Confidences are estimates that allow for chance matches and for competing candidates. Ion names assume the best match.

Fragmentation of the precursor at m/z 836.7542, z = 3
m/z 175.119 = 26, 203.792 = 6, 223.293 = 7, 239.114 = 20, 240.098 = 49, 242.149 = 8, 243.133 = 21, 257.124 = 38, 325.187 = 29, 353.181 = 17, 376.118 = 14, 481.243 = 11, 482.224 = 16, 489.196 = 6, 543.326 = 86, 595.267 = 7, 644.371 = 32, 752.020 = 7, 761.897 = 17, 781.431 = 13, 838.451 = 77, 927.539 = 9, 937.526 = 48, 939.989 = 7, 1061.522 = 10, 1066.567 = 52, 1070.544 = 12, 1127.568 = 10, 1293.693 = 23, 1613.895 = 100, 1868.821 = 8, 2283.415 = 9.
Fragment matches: 175.119 y1 | 543.326 y5 | 644.371 y6 | 781.431 y7 | 838.451 y8 | 937.526 y9 | 1066.567 y10 | 1293.693 y12 | 761.897 y14²⁺ | 939.989 y17²⁺ | 257.124 b2 | 1061.522 y19-NH3²⁺ | 239.114 b2-H2O | 240.098 b2-NH3 | 353.181 b3-NH3 | 481.243 b4-H2O | 482.224 b4-NH3 | 242.149 int QI | 243.133 int IE | 376.118 int EMD
Candidates:
1. QQIEMDIQTQNIEVGHTPASIR [very high]
Formula: C105H174N32O37S
Precursor mass error: -1.2 ppm
Bond coverage: 11 of 21
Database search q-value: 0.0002
Protein match: 5-formaminoimidazole-4-carboxamide-1-(Beta)-D-ribofuranosyl 5'-monophosphate ligase (purP2, A0A060HJW3)
Protein positions: 249-270
Taxon: Nitrososphaera viennensis

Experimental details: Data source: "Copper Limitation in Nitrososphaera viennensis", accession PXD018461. Origin (species): Nitrososphaera viennensis EN76. Sample conditions: strain: EN76; material: cells; treatment: copper limitation (TETA chelator); time: 13 days; extract: TRIzol protein extract. The proteins were cleaved with trypsin. Spectra from Q Exactive Plus. The peak lists were processed by MaxQuant, which moves fragments of known charge to their 1+ m/z.